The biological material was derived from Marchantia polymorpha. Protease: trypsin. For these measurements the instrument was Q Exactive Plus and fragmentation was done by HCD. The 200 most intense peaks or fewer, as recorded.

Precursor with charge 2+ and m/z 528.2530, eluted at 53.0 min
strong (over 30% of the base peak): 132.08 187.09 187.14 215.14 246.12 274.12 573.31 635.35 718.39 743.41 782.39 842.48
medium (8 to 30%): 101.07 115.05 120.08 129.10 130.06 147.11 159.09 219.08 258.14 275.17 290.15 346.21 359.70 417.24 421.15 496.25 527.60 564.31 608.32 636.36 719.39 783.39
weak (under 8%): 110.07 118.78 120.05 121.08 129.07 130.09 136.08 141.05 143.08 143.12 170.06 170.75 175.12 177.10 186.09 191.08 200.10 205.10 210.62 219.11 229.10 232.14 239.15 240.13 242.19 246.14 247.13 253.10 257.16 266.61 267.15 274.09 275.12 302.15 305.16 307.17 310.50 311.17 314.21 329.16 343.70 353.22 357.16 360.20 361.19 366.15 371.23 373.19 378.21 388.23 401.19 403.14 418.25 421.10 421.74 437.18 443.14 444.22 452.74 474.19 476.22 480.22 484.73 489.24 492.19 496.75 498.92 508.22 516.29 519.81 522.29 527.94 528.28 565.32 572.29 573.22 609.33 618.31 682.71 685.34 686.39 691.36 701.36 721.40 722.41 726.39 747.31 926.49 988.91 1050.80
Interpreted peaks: Q immonium (101.07); F immonium (120.08); F immonium M+1 (121.08); y1-H2O (129.10); y1-NH3 (130.09); y1 (147.11); W immonium (159.09); a2 (246.12); a2 M+1 (247.13); y2-H2O (257.16); y2-NH3 (258.14); b2 (274.12); b2 M+1 (275.12); y2 (275.17); AFA internal (290.15); y3 (346.21); b3-CH4SO (357.16); AFAA internal (361.19); M[+15.9949]AF internal (366.15); b3-H2O (403.14); y4 (417.24); y4 M+1 (418.25); b3 (421.15); M[+15.9949]AFA internal (437.18); y8-CH4SO^2+ (452.74); y8-NH3^2+ (476.22); y8^2+ (484.73); b4 (492.19); precursor-CH4SO^2+ (496.25); precursor-CH4SO^2+ M+1 (496.75); y5 (564.31); y5 M+1 (565.32); y6 (635.35); y7-CH4SO (718.39); y7-CH4SO M+1 (719.39); y7 (782.39); y7 M+1 (783.39)
Putative IDs:
1. SWM[+15.9949]AFAAQK [99%]
Modified residues: oxidation on M3
Formula: C48H70N12O13S
Calculated monoisotopic mass: 1054.4906 Da
Explained intensity: 50%
Bonds covered: 8 of 8
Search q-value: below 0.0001
Measured neutral mass: 1054.491 Da
Order not shown by the fragments: none
Probably mixed in: TIVGIGQGVGR/2 at m/z 528.81, with y1 (175.12); b2 (215.14); y2 (232.14); b3 (314.21); b4 (371.23); y4 (388.23); y5 (516.29); y6 (573.31); y7 (686.39); y8 (743.41); y9 (842.48)